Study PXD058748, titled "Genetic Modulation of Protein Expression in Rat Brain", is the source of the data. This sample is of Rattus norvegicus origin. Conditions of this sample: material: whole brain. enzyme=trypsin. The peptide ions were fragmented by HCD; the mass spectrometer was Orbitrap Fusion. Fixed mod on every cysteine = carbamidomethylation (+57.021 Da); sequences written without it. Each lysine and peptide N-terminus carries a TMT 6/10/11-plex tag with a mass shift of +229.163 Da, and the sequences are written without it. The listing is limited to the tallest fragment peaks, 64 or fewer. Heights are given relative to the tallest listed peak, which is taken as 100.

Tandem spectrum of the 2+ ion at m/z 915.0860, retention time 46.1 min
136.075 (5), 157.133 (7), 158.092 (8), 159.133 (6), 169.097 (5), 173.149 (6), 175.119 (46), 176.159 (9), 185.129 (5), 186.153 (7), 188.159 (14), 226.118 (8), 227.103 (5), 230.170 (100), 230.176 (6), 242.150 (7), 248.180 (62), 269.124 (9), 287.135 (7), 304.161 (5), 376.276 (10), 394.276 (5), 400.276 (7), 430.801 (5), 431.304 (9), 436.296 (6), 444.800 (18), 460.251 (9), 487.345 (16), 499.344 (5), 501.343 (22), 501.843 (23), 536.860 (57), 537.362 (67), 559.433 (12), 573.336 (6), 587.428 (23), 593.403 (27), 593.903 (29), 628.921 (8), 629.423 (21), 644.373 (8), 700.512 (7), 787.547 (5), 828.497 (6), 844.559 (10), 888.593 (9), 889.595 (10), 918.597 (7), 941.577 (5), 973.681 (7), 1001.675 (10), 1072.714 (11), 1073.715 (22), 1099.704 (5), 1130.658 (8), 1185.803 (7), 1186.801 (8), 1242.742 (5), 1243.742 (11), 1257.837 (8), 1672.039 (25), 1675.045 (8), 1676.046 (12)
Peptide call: KLSTIALALGVER
Confidence: confident
Modifications: only the fixed ones; Chemical formula: C77[13C]8H151N19[15N]2O22; Error: +1.2 ppm; Share of listed intensity explained: 55%; Order taken from the database: G10-V11
Explained peaks:
  230.170 cleaved tag
  537.362 b6++ iso1
  536.860 b6++
  175.119 y1+
  593.903 b7++ iso1
  593.403 b7++
  587.428 b1+
  559.433 a1+
  1072.714 b6+
  889.595 b4+ iso1
  1001.675 b5+
  888.593 b4+
  460.251 y4+
  1186.801 b7+ iso1
  628.921 b8++
  644.373 y6+
  158.092 y1-NH3+
  700.512 b2+
  242.150 int. ALG
  287.135 y2-NH3+
  973.681 a5+
  1185.803 b7+
  573.336 y5+
  828.497 y8+
  1242.742 y12+
  304.161 y2+
  941.577 y9+
  787.547 b3+